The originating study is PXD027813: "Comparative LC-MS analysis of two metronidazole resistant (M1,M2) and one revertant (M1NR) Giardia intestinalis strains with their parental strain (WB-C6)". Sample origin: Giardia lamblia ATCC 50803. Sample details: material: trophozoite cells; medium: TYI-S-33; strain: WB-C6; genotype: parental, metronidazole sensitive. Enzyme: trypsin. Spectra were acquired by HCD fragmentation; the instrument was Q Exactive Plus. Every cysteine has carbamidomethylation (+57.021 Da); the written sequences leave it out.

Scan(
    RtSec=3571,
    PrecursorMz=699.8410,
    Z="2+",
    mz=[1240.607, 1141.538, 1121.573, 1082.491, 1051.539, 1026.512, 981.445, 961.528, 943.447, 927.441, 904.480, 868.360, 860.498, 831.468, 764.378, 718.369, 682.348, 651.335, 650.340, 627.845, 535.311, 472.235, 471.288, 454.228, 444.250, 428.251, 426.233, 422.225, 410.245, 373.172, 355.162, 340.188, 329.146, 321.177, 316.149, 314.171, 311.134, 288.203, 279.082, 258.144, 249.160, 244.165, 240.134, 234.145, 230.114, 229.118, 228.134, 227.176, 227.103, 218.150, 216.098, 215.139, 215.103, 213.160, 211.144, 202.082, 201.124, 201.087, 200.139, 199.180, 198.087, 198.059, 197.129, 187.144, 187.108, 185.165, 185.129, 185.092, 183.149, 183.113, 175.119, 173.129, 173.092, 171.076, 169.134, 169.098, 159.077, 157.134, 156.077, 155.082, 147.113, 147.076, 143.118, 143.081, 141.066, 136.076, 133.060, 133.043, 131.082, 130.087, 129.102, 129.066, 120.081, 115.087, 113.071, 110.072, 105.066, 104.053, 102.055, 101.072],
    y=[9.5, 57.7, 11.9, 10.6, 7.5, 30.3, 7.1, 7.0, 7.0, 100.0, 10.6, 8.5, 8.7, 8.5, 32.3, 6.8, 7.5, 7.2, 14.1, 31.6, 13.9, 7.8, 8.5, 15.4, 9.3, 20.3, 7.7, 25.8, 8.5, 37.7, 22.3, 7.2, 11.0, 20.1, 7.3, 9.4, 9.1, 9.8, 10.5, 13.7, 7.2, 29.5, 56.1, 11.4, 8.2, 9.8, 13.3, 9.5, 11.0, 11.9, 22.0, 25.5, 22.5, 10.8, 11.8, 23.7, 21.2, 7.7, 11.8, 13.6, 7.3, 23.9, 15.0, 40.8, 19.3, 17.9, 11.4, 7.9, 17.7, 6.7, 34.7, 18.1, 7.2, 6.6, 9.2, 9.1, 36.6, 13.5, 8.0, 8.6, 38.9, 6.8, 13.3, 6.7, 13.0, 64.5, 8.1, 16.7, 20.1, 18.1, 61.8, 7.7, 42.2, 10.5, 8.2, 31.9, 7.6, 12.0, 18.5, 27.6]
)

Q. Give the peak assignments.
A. y1 147.113, y2 234.145, y3 321.177, y4 422.225, y5 535.311, y6 650.340, y7 764.378, y8 927.441, y9 1026.512, y10 1141.538, y11 1240.607, b2 159.077, b3 258.144, b4 373.172, y1-H2O 129.102, y1-NH3 130.087, b2-H2O 141.066, b3-H2O 240.134, b4-H2O 355.162, b5-H2O 454.228, a2 131.082, internal VDV 314.171, internal TVD 316.149, imm. Y 136.076

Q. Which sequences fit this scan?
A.
* GTVDVYNDLTSSK: very strong

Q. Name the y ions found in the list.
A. y1, y2, y3, y4, y5, y6, y7, y8, y9, y10 and y11.

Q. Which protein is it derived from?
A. Uncharacterized protein (GL50803_0022587, A8B8T7, Giardia intestinalis), residues 74 to 86.

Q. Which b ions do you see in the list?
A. b2, b3 and b4.